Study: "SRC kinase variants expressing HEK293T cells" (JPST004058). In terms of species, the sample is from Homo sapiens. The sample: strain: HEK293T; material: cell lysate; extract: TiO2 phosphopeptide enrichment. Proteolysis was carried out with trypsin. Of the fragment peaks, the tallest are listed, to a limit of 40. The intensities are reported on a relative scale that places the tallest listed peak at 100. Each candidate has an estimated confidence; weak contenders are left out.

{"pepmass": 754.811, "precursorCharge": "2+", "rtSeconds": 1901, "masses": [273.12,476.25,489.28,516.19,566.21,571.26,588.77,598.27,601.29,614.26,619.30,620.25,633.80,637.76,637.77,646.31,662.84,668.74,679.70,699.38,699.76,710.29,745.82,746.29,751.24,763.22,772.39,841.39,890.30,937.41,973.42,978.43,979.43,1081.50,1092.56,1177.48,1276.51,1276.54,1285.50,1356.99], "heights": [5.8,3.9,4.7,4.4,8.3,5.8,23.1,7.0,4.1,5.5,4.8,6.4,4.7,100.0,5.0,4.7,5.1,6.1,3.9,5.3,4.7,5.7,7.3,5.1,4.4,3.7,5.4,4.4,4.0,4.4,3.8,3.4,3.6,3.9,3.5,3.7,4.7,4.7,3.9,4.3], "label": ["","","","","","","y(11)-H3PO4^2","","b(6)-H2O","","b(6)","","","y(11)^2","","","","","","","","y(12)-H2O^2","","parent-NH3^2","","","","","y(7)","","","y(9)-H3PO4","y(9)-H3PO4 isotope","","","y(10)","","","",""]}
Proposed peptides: {"AYPTSVC[Carbamidomethyl]FS[Phospho]PDGK": 0.90}
Modifications: carbamidomethylation on C7 and phosphorylation on S9 | Chemical formula: C63H94N15O24PS | Monoisotopic mass: 1507.6054 Da | Explained intensity: 51% | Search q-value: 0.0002 | Protein match: Peptidylprolyl isomerase domain and WD repeat-containing protein 1 (PPWD1, Q96BP3) | Position in protein: 281-293 | Taxon: Homo sapiens | Neutral mass: 1507.607 Da | Residues the ladder does not order: A1-Y2, T4-V6, C7-K13